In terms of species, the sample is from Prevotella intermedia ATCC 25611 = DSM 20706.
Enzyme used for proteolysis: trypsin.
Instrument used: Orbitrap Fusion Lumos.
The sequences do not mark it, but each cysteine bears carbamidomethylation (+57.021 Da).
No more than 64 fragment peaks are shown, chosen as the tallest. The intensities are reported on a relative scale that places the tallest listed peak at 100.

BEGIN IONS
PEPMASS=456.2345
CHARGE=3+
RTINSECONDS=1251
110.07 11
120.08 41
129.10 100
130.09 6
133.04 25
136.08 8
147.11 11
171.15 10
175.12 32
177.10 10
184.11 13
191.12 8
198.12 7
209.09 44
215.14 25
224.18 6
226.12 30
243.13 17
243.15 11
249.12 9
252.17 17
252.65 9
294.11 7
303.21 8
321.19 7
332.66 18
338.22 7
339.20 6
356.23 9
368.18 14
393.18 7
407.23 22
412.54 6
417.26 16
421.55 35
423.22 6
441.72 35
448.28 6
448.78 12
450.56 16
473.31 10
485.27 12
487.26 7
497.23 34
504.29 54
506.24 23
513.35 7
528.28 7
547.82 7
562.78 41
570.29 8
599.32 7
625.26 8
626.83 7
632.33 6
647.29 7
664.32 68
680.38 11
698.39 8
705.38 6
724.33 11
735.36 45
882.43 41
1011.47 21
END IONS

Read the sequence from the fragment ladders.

Precursor record: m/z 456.2345 | charge 3+ | neutral mass 1365.682 Da.

For the y series, read from the C-terminus and start from water plus a proton (19.018):
y1 175.12: +156.10 = R
y2 303.21: +128.09 = K
y3 417.26: +114.05 = N
y4 504.29: +87.03 = S
y5 664.32: +160.03 = C(+57.02)
y6 735.36: +71.04 = A
y7 882.43: +147.07 = F
y8 1011.47: +129.04 = E
Taking the last y ion from MH+ leaves 355.22 = an open gap

b ladder, starting at 1.007 for a proton, read from the N-terminus:
b2 243.15: +242.14 = perhaps E + L/I, or K + N (order unknown)
b3 356.23: +113.08 = L/I
b4 485.27: +129.04 = E

Sequence with mass gaps: {242.14}LEFACSNKR. Leu and Ile weigh the same, so both are written L.

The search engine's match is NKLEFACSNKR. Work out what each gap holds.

NK weighs 242.138, for the gap of 242.14.
Calculated mass 1365.682 Da; observed 1365.682 Da.

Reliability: near certain
Peaks accounted for:
120.08  Imm-F
133.04  Imm-C(cam)
175.12  y1+
215.14  internal-LE-CO
226.12  b2-NH3+
243.13  internal-LE
243.15  b2+
252.65  y4++
303.21  y2+
332.66  y5++
338.22  b3-H2O+
339.20  b3-NH3+
356.23  b3+
368.18  y6++
417.26  y3+
441.72  y7++
450.56  precursor-NH3+++
485.27  b4+
487.26  y4-NH3+
497.23  y8-H2O++
504.29  y4+
506.24  y8++
562.78  y9++
626.83  y10++
647.29  y5-NH3+
664.32  y5+
735.36  y6+
882.43  y7+
1011.47  y8+